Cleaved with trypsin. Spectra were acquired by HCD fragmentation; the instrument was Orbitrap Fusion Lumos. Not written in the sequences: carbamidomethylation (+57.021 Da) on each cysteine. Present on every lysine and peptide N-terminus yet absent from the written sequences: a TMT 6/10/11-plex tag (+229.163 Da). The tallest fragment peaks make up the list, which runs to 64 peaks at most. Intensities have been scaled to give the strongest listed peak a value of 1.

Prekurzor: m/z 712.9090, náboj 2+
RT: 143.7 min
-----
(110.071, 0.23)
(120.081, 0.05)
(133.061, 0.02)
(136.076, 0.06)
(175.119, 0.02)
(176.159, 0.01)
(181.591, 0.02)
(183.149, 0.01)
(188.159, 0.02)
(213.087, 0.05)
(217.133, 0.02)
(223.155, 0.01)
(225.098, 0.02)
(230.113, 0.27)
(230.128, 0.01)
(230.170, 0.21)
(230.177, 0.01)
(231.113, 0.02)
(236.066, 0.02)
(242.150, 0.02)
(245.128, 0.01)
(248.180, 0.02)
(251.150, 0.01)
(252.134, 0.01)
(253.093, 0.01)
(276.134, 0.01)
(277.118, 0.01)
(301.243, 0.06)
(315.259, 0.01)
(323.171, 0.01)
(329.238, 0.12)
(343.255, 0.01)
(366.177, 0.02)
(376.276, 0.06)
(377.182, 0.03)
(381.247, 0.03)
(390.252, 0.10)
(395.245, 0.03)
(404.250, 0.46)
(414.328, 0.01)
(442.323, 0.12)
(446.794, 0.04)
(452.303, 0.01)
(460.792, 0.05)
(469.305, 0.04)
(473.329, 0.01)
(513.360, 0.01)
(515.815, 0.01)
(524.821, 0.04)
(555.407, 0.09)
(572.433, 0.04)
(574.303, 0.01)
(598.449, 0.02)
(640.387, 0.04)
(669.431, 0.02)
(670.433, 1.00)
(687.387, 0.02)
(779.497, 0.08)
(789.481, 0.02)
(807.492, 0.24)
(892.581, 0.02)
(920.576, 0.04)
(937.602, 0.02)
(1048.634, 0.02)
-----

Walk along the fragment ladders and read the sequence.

At charge 2+, a precursor m/z of 712.9090 gives a neutral mass of 1423.803 Da.

y ladder, read from the C-terminal end, beginning with water plus a proton (19.018):
y1 133.061: +114.043 = N
y2 230.113: +97.052 = P
y3 377.182: +147.069 = F
Between the last y ion and the whole peptide (MH+): 1047.63 = an unresolved gap

In the b series, reading runs from the N-terminus and begins at a proton (1.007):
b1 329.238: +328.231 = V with the terminal +229.16
b2 442.323: +113.085 = L/I
b3 555.407: +113.084 = L/I
b4 670.433: +115.026 = D
b5 807.492: +137.059 = H
b6 920.576: +113.084 = L/I
b7 1048.634: +128.058 = Q
Delta (MH+ - H2O - last b): 358.17 = an unresolved gap

Peptide matched to the spectrum: VLLDHLQFPN, computed mass 1423.803 Da. The masses do not tell L from I, so that choice is not read from the ladders.

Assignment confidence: very high
Assignments: 110.071: imm(H) | 120.081: imm(F) | 133.061: y1 | 213.087: y2-NH3 | 217.133: internal-FP-CO | 223.155: internal-HL-CO | 225.098: internal-DH-CO | 230.113: y2 | 230.170: tag ion | 242.150: internal-LQ | 245.128: internal-FP | 251.150: internal-HL | 253.093: internal-DH | 276.134: internal-QF | 301.243: a1 | 329.238: b1 | 366.177: internal-LDH | 377.182: y3 | 395.245: b5-H2O^2 | 404.250: b5^2 | 414.328: a2 | 442.323: b2 | 460.792: b6^2 | 515.815: b7-H2O^2 | 524.821: b7^2 | 555.407: b3 | 670.433: b4 | 779.497: a5 | 789.481: b5-H2O | 807.492: b5 | 892.581: a6 | 920.576: b6 | 1048.634: b7